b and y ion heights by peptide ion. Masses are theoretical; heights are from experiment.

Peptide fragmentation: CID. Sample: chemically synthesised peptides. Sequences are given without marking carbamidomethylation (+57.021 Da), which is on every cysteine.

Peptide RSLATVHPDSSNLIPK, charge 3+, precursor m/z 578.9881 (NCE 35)
x: 244.140; ab: 27; ion: b2
x: 357.224; ab: 1; ion: b3
x: 383.222; ab: 19; ion: b7^2
x: 485.764; ab: 29; ion: y9^2
x: 489.262; ab: 6; ion: b9^2
x: 529.309; ab: 2; ion: b5
x: 554.293; ab: 5; ion: y10^2
x: 584.377; ab: 1; ion: y5
x: 628.378; ab: 25; ion: b6
x: 633.315; ab: 23; ion: b12^2
x: 689.870; ab: 100; ion: y13^2
x: 746.412; ab: 77; ion: y14^2
x: 758.441; ab: 4; ion: y7
x: 765.437; ab: 29; ion: b7
x: 789.928; ab: 1; ion: y15^2
x: 873.468; ab: 2; ion: y8
x: 970.520; ab: 22; ion: y9

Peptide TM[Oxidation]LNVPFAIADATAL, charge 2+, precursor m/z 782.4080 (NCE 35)
x: 304.187; ab: 1; ion: y3
x: 362.174; ab: 1; ion: b3
x: 476.217; ab: 5; ion: b4
x: 490.251; ab: 5; ion: y5
x: 561.288; ab: 31; ion: y6
x: 575.286; ab: 74; ion: b5
x: 672.339; ab: 16; ion: b6
x: 674.372; ab: 14; ion: y7
x: 745.409; ab: 7; ion: y8
x: 819.407; ab: 5; ion: b7
x: 890.444; ab: 13; ion: b8
x: 989.530; ab: 100; ion: y10
x: 1003.528; ab: 55; ion: b9
x: 1074.565; ab: 11; ion: b10
x: 1088.599; ab: 5; ion: y11
x: 1189.592; ab: 2; ion: b11
x: 1202.642; ab: 2; ion: y12
x: 1260.629; ab: 3; ion: b12
x: 1361.677; ab: 2; ion: b13

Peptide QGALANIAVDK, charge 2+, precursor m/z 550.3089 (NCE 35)
x: 257.124; ab: 18; ion: b3
x: 262.140; ab: 18; ion: y2
x: 361.208; ab: 16; ion: y3
x: 370.208; ab: 20; ion: b4
x: 432.245; ab: 24; ion: y4
x: 441.246; ab: 11; ion: b5
x: 457.769; ab: 4; ion: y9^2
x: 659.372; ab: 36; ion: y6
x: 668.373; ab: 11; ion: b7
x: 730.409; ab: 100; ion: y7
x: 739.410; ab: 7; ion: b8
x: 838.478; ab: 20; ion: b9
x: 843.493; ab: 18; ion: y8
x: 953.505; ab: 7; ion: b10

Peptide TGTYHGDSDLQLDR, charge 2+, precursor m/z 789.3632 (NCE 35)
x: 290.146; ab: 2; ion: y2
x: 403.230; ab: 4; ion: y3
x: 423.187; ab: 1; ion: b4
x: 524.223; ab: 4; ion: b10^2
x: 531.289; ab: 6; ion: y4
x: 560.246; ab: 18; ion: b5
x: 578.273; ab: 42; ion: y10^2
x: 588.252; ab: 2; ion: b11^2
x: 617.268; ab: 6; ion: b6
x: 644.373; ab: 49; ion: y5
x: 659.805; ab: 11; ion: y11^2
x: 702.307; ab: 3; ion: b13^2
x: 710.329; ab: 15; ion: y12^2
x: 732.295; ab: 28; ion: b7
x: 738.839; ab: 7; ion: y13^2
x: 759.400; ab: 9; ion: y6
x: 819.327; ab: 3; ion: b8
x: 846.432; ab: 32; ion: y7
x: 934.354; ab: 28; ion: b9
x: 961.458; ab: 17; ion: y8
x: 1018.480; ab: 100; ion: y9
x: 1047.438; ab: 6; ion: b10
x: 1155.539; ab: 31; ion: y10
x: 1175.496; ab: 7; ion: b11
x: 1288.580; ab: 3; ion: b12
x: 1318.602; ab: 3; ion: y11
x: 1403.607; ab: 16; ion: b13

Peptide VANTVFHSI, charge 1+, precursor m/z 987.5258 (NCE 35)
x: 285.156; ab: 8; ion: b3
x: 356.193; ab: 20; ion: y3
x: 386.203; ab: 2; ion: b4
x: 485.272; ab: 27; ion: b5
x: 503.261; ab: 31; ion: y4
x: 602.330; ab: 5; ion: y5
x: 632.340; ab: 5; ion: b6
x: 703.377; ab: 9; ion: y6
x: 769.399; ab: 100; ion: b7
x: 817.420; ab: 12; ion: y7
x: 856.431; ab: 100; ion: b8
x: 888.457; ab: 3; ion: y8

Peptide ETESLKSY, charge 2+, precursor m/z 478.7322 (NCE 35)
x: 182.081; ab: 17; ion: y1
x: 231.098; ab: 2; ion: b2
x: 269.113; ab: 14; ion: y2
x: 360.140; ab: 2; ion: b3
x: 363.687; ab: 2; ion: y6^2
x: 397.208; ab: 100; ion: y3
x: 447.172; ab: 3; ion: b4
x: 510.292; ab: 9; ion: y4
x: 560.256; ab: 2; ion: b5
x: 597.324; ab: 11; ion: y5
x: 688.351; ab: 2; ion: b6
x: 726.367; ab: 6; ion: y6
x: 775.383; ab: 2; ion: b7

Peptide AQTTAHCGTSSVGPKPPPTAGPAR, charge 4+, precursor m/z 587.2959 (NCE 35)
x: 200.103; ab: 11; ion: b2
x: 400.230; ab: 11; ion: y4
x: 471.267; ab: 6; ion: y5
x: 508.217; ab: 6; ion: b10^2
x: 527.588; ab: 6; ion: b16^3
x: 544.814; ab: 50; ion: y11^2
x: 551.733; ab: 11; ion: b11^2
x: 559.939; ab: 17; ion: b17^3
x: 572.315; ab: 11; ion: y6
x: 573.325; ab: 44; ion: y12^2
x: 579.630; ab: 11; ion: y18^3
x: 592.290; ab: 17; ion: b18^3
x: 601.267; ab: 22; ion: b12^2
x: 622.859; ab: 17; ion: y13^2
x: 629.778; ab: 39; ion: b13^2
x: 666.375; ab: 6; ion: y14^2
x: 682.678; ab: 11; ion: y21^3
x: 701.009; ab: 11; ion: b22^3
x: 716.360; ab: 100; ion: y22^3